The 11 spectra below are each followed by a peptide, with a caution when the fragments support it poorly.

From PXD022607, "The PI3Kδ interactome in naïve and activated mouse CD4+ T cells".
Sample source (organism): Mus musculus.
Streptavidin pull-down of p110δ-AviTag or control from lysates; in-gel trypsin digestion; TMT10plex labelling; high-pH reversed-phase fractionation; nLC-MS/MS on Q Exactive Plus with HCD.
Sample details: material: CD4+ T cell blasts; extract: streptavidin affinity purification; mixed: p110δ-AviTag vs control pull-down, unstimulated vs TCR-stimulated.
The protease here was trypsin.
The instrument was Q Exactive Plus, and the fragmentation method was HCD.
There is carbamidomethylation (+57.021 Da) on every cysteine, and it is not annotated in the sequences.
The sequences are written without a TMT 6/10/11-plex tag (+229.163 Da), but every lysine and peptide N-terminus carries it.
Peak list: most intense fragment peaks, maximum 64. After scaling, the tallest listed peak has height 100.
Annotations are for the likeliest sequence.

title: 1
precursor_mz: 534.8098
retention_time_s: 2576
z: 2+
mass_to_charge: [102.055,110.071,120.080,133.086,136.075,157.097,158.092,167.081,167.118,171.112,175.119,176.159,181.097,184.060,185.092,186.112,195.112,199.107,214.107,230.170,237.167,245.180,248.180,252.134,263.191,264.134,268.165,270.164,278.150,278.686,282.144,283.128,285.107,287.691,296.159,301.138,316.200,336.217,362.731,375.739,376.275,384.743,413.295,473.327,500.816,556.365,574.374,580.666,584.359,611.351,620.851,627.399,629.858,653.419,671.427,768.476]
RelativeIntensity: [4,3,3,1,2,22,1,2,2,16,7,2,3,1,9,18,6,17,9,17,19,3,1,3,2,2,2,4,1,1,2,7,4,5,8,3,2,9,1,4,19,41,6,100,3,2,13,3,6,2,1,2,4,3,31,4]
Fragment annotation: no assignments
Match: no confident match

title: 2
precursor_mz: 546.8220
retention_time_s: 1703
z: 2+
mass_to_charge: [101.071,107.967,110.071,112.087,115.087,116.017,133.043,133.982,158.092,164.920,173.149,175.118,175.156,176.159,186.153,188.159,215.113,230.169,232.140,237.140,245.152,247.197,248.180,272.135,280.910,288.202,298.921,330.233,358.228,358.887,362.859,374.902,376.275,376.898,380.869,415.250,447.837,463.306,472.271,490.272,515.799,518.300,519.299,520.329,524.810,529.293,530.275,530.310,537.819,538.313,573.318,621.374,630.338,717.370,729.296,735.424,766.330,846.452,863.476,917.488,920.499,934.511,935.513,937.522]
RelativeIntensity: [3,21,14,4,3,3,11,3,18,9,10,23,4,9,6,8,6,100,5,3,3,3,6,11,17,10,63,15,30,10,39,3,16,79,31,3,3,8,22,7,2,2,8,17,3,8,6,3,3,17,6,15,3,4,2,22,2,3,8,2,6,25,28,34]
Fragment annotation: no assignments
Match: no peptide assigned

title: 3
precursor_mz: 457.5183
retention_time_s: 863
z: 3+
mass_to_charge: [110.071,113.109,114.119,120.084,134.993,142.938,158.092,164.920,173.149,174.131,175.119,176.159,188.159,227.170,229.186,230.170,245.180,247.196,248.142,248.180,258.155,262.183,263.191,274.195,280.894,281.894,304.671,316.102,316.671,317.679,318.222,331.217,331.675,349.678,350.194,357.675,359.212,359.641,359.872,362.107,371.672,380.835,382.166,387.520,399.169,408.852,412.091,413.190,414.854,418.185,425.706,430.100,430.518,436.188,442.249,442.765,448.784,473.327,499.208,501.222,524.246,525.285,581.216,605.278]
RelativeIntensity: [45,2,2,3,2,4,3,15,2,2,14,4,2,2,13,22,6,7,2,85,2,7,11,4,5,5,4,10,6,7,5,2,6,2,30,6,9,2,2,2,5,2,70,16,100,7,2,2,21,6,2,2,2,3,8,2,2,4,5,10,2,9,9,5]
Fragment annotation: no assignments
Match: none found

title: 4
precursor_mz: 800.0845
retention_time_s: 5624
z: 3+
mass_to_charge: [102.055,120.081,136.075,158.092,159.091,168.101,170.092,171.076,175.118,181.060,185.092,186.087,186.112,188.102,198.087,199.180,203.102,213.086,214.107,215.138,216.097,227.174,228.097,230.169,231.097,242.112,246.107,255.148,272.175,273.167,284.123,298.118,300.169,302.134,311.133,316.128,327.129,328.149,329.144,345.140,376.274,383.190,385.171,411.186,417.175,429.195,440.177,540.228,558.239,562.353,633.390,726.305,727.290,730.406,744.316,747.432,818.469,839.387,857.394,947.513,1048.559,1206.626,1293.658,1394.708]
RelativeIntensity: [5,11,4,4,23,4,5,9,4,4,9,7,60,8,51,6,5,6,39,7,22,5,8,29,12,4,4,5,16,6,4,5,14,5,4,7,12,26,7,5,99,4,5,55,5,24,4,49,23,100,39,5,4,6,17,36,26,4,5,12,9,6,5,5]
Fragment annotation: no assignments
Match: none found

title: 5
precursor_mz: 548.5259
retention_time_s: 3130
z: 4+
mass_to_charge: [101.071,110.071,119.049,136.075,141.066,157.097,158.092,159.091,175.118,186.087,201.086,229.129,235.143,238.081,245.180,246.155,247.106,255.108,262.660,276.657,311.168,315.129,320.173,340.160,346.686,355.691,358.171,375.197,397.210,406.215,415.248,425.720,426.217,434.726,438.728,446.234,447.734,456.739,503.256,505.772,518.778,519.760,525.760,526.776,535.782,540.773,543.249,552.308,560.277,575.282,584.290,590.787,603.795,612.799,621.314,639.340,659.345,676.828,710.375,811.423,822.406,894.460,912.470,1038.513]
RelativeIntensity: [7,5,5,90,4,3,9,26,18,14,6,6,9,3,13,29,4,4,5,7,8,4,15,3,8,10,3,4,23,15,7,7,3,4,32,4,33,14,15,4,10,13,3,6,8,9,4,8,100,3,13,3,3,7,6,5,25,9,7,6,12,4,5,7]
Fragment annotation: no assignments
Match: none found

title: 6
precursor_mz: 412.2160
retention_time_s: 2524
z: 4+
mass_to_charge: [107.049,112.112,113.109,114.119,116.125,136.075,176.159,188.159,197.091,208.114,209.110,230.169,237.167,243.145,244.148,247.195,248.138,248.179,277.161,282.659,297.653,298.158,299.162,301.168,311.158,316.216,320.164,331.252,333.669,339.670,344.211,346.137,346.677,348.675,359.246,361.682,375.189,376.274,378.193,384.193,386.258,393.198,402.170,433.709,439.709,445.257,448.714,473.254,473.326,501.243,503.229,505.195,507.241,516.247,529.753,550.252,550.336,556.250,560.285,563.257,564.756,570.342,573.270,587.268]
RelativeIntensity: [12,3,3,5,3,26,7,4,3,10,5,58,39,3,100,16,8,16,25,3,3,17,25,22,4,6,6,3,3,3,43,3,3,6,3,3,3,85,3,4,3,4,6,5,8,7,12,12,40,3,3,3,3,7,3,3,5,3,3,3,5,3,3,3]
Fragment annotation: no assignments
Match: no peptide assigned

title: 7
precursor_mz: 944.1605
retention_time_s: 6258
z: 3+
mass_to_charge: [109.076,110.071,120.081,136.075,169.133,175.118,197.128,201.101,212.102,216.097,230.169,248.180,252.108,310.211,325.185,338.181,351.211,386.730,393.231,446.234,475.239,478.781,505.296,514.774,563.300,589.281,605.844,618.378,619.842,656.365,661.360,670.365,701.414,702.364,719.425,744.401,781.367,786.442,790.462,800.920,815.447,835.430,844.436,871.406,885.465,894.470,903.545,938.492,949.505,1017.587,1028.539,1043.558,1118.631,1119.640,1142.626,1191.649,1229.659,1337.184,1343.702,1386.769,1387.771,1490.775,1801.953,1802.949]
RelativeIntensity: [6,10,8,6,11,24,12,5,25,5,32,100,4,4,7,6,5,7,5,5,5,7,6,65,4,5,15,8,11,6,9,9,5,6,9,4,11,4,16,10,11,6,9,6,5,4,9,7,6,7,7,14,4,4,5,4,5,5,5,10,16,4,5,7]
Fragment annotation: no assignments
Match: unassigned

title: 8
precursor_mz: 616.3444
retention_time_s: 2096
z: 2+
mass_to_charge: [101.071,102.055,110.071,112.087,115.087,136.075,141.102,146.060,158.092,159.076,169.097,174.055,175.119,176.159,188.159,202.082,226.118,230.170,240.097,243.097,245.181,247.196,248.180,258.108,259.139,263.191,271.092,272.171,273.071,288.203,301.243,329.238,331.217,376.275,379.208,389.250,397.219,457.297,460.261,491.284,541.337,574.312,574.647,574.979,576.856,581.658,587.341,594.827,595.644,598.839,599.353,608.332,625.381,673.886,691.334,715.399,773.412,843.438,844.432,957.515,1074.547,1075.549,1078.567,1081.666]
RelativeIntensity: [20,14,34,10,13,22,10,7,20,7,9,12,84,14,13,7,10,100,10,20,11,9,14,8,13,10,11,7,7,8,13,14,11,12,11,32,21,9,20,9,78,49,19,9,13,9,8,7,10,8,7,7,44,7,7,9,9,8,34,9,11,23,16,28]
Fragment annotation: y1 175.12, y3 389.25, b1 329.24, b2 457.30, b5 843.44, y1-17 158.09, y2-17 259.14, a1 301.24, Q immonium 101.07, E immonium 102.06, R-17 immonium 112.09, whole tag 230.17
Match: VQEQELTR
Confidence: 0.30

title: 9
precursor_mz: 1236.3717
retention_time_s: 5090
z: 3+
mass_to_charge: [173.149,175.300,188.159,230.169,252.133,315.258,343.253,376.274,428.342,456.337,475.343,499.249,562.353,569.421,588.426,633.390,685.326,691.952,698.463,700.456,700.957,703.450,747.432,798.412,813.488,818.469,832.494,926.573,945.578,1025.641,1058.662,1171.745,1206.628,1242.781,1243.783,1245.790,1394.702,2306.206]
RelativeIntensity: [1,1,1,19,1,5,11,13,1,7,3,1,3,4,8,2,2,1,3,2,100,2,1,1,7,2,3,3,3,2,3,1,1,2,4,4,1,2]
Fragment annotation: no assignments
Match: no reliable match

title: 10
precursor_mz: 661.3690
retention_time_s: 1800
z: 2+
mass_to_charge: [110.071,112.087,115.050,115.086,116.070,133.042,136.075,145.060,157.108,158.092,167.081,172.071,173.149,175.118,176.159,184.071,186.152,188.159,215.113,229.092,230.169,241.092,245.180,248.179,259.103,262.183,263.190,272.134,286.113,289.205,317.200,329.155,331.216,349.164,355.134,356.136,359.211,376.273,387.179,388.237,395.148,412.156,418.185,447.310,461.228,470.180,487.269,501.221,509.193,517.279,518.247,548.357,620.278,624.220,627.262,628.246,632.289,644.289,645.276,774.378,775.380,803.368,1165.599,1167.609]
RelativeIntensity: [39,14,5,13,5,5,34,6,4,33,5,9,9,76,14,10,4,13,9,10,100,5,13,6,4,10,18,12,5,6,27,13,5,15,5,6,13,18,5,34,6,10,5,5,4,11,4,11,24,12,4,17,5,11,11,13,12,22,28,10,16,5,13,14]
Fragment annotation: y1 376.27, y2 447.31, y3 548.36, b1 359.21, b2 487.27, b5 774.38, a1 331.22, whole tag 230.17
Match: EQTADTAK
Confidence: 0.60
Alternatives: ASEQETAK, probability 0.05

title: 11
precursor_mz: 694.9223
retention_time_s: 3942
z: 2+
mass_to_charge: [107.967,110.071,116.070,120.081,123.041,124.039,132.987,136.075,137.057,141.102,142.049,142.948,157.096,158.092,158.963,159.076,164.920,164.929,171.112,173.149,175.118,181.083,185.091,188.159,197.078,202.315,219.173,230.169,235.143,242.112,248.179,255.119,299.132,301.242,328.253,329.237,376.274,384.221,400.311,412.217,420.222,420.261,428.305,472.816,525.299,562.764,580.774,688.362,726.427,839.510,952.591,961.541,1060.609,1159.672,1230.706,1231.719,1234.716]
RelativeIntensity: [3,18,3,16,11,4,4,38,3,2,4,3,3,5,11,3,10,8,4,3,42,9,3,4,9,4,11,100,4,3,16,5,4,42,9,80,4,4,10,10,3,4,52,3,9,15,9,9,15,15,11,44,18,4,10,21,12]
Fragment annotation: y1 175.12, y9 961.54, y10 1060.61, b1 329.24, b2 428.31, b6 726.43, b7 839.51, b8 952.59, y1-17 158.09, y3-17 420.22, a1 301.24, a2 400.31, int PS-28 157.10, int GL 171.11, int PS 185.09, int PSG 242.11, int PSGG 299.13, int PSGGL 412.22, int PSGGLL 525.30, Y immonium 136.08, whole tag 230.17
Match: VVPSGGLLYVR
Confidence: 0.80